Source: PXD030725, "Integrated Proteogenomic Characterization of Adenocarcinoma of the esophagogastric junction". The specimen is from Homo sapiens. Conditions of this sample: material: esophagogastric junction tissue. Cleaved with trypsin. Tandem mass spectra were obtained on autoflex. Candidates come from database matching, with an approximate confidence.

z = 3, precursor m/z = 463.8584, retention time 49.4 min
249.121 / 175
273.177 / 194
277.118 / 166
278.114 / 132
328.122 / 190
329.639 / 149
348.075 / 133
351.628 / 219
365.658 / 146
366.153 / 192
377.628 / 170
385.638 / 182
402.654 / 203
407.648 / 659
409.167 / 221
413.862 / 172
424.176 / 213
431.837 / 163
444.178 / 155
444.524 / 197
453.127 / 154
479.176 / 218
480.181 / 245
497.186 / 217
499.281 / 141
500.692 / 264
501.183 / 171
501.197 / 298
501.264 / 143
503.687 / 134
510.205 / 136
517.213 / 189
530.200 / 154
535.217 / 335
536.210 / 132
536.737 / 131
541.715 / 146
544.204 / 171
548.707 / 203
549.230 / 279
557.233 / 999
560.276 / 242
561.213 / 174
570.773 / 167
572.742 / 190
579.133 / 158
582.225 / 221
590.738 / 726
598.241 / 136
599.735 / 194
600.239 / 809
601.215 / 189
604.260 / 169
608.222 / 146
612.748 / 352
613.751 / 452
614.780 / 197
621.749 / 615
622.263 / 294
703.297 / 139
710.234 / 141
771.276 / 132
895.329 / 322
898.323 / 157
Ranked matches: {"FEIWDTAGQER and a calcium ion in place of two protons (+37.947 Da), position not fixed by the fragments": "90%"}
Observed mass: 1388.553 Da
Labelled peaks: y9++ (557.233), y7++ (407.648), y10++ (621.749), y10-H2O++ (612.748), y8++ 13C (501.197), y8++ (500.692), y5 (560.276), a2 (249.121), b2 (277.118)